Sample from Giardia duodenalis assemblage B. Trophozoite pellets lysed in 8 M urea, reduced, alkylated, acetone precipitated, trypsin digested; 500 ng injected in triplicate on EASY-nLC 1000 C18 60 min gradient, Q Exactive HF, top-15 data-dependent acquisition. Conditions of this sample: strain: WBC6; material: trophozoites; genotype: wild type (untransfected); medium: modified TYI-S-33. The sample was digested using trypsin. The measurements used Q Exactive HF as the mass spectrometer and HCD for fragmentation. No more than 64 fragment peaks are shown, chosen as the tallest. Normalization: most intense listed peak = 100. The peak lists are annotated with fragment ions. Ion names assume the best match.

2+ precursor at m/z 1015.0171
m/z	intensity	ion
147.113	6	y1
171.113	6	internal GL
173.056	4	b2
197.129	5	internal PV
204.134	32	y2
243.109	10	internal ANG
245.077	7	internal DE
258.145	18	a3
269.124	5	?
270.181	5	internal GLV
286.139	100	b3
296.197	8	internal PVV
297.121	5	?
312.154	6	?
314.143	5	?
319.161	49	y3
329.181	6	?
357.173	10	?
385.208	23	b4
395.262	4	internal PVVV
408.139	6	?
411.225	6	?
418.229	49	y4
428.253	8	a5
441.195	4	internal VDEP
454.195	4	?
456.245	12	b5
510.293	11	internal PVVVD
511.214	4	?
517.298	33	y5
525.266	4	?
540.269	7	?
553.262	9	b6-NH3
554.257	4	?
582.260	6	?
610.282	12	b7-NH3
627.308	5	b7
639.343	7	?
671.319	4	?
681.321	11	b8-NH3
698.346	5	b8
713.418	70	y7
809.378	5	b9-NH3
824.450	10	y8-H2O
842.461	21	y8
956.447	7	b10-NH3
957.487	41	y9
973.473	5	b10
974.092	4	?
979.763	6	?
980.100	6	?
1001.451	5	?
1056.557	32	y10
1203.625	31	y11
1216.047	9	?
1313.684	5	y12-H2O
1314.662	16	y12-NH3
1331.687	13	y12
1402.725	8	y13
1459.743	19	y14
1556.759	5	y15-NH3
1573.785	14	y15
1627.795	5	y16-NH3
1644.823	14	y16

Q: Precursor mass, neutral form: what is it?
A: From (m/z − 1.00728) × 2 we get 2028.020 Da.

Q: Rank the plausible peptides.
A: DGLVANGAQFVDEPVVVDGK - confident, 99%

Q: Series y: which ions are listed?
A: y1, y2, y3, y4, y5, y7, y8, y9, y10, y11, y12, y13, y14, y15 and y16.